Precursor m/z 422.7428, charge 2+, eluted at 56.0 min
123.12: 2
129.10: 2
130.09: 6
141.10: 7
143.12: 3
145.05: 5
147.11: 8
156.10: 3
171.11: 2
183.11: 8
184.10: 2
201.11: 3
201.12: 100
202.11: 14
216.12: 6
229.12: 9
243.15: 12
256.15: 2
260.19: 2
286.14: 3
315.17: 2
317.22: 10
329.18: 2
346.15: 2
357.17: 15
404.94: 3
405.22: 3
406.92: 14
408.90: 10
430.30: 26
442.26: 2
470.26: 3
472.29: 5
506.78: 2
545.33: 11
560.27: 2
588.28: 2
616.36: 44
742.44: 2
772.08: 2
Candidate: DLADIGIK
Assignment confidence: almost certain, 99%
Modified residues: none
Calculated mass: 843.4702 Da
Backbone bonds with an ion: 6 of 7
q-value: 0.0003
Protein: ATP-dependent protease ATPase subunit HslU (hslU, A0A2K8U7Q3)
Position in protein: 102-109
Precursor neutral mass: 843.471 Da
Stretches of unproven order: D1-L2
Labelled peaks:
- 129.10: y1-H2O
- 130.09: y1-NH3
- 143.12: internal IG-CO
- 147.11: y1
- 171.11: internal IG
- 201.12: a2
- 229.12: b2
- 260.19: y2
- 286.14: internal DIG
- 317.22: y3
- 357.17: internal ADIG
- 430.30: y4
- 545.33: y5
- 616.36: y6

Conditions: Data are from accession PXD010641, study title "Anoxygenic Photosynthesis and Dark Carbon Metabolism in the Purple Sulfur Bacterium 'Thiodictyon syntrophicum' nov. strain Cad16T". Biological source: Candidatus Thiodictyon syntrophicum str. Cad16. Proteins were subjected to digestion with trypsin. For these measurements the instrument was Q Exactive and fragmentation was done by HCD.